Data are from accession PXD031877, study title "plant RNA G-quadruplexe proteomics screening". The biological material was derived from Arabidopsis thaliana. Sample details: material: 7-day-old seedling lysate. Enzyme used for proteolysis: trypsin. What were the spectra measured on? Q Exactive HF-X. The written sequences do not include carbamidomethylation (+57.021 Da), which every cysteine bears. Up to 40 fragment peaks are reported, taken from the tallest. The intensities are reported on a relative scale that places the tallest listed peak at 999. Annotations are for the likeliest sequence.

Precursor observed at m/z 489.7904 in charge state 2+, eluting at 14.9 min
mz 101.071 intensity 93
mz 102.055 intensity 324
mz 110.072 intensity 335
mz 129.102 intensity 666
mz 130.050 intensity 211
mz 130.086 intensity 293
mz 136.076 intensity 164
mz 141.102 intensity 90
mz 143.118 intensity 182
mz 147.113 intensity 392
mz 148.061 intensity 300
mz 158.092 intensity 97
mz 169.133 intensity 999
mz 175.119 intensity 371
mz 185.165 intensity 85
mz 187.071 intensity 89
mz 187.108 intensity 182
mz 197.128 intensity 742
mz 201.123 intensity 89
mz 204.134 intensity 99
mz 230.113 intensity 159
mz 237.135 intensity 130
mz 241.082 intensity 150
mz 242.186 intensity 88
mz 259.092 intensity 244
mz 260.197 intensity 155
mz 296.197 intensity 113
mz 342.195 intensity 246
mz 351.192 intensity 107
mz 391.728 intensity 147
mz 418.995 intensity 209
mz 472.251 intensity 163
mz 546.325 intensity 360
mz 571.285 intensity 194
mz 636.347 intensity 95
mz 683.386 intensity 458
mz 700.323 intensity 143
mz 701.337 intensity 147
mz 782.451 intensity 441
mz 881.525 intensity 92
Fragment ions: 147.11 -> y1 +K, 260.20 -> y2 +L, 546.33 -> y5 +GQT, 683.39 -> y6 +H, 342.20 -> y6(2+), 782.45 -> y7 +V, 391.73 -> y7(2+), 881.53 -> y8 +V, 197.13 -> b2 +PV, 296.20 -> b3 +V, 129.10 -> y1-18, 130.09 -> y1-17, 242.19 -> y2-18, 351.19 -> b7-18(2+), 169.13 -> a2, 230.11 -> internal-QT, 237.14 -> internal-VH, 101.07 -> immonium Q, 110.07 -> immonium H
First choice: PVVHGQTLK
Reliability: firm, 99%
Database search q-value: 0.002; Neutral mass: 977.566 Da